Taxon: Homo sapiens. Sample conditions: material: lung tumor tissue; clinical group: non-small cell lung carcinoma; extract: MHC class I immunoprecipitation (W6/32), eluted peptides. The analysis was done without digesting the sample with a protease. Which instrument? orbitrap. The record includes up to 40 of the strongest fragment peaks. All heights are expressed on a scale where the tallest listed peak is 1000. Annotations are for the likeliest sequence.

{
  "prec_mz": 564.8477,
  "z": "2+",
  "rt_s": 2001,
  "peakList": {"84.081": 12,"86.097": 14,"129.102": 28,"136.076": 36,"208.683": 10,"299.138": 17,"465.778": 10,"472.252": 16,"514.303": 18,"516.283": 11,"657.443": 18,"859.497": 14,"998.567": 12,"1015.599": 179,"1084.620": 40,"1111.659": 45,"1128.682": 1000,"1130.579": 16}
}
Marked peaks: 657.44 = y5, 859.50 = y7 +SD, 1015.60 = y8 +R, 472.25 = b4, 998.57 = y8-NH3, 1128.68 = prec, 84.08 = imm(K-NH3), 86.10 = imm(L/I)
Top hit: LRSDIQKRL
Est. probability: 0.90
Elemental formula: C48H89N17O14
Mass error: +3.0 ppm
Bonds covered: 3 of 8
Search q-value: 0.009
Protein: Large proline-rich protein BAG6 (BAG6, P46379)
Residues: 1102-1110
Organism: Homo sapiens